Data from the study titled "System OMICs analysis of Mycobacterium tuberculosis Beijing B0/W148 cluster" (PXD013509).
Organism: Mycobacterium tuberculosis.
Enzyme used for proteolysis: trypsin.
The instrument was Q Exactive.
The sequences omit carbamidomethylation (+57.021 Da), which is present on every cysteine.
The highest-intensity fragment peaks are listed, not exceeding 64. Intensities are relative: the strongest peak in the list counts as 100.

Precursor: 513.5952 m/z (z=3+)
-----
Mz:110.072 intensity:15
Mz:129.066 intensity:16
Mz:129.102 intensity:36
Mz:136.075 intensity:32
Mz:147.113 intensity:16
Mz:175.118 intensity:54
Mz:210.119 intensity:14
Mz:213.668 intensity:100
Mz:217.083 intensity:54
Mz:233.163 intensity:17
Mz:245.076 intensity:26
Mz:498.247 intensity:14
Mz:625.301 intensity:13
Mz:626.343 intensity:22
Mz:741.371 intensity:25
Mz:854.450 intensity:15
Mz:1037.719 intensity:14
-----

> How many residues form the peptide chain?
The peptide has 12 residues.

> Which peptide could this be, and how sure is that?
- DELQAQIDKWHR - 0.99

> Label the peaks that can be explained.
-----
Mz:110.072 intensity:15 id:imm(H)
Mz:129.066 intensity:16 id:unassigned
Mz:129.102 intensity:36 id:unassigned
Mz:136.075 intensity:32 id:unassigned
Mz:147.113 intensity:16 id:unassigned
Mz:175.118 intensity:54 id:y(1)
Mz:210.119 intensity:14 id:unassigned
Mz:213.668 intensity:100 id:unassigned
Mz:217.083 intensity:54 id:a(2)
Mz:233.163 intensity:17 id:unassigned
Mz:245.076 intensity:26 id:b(2)
Mz:498.247 intensity:14 id:y(3)
Mz:625.301 intensity:13 id:unassigned
Mz:626.343 intensity:22 id:y(4)
Mz:741.371 intensity:25 id:y(5)
Mz:854.450 intensity:15 id:y(6)
Mz:1037.719 intensity:14 id:unassigned
-----

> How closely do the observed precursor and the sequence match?
Error in ppm: 0.0 (calculated m/z 513.5952).

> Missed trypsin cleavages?
Count: 1. Location: after K9.